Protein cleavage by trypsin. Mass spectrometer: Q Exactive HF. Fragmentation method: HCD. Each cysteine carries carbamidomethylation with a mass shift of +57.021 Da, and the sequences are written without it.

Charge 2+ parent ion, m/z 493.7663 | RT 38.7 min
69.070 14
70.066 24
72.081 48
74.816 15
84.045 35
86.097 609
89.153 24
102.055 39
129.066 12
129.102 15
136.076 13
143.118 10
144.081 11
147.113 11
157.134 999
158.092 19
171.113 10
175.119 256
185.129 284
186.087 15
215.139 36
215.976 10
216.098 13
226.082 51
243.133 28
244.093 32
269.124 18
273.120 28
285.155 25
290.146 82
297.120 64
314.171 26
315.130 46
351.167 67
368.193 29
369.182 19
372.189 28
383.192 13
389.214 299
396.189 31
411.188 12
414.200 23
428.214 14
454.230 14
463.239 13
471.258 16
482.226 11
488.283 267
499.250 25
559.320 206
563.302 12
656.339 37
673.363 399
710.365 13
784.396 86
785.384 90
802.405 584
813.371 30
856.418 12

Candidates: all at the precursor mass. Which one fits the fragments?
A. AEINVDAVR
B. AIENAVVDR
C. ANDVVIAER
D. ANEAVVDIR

Best fit: B

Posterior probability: 99%
Annotated peaks:
  175.119 y1
  290.146 y2
  389.214 y3
  488.283 y4
  559.320 y5
  673.363 y6
  802.405 y7
  185.129 b2
  314.171 b3
  428.214 b4
  499.250 b5
  158.092 y1-NH3
  273.120 y2-NH3
  372.189 y3-NH3
  471.258 y4-NH3
  656.339 y6-NH3
  784.396 y7-H2O
  785.384 y7-NH3
  411.188 b4-NH3
  482.226 b5-NH3
  157.134 a2
  143.118 int(AV-CO)
  171.113 int(AV)
  186.087 int(NA)
  215.139 int(IE-CO)
  216.098 int(EN-CO)
  226.082 int(EN-H2O)
  243.133 int(IE)
  244.093 int(EN)
  285.155 int(NAV)
  297.120 int(ENA-H2O)
  315.130 int(ENA)
  414.200 int(ENAV)
  72.081 imm V
  84.045 imm E-H2O
  86.097 imm L/I
  102.055 imm E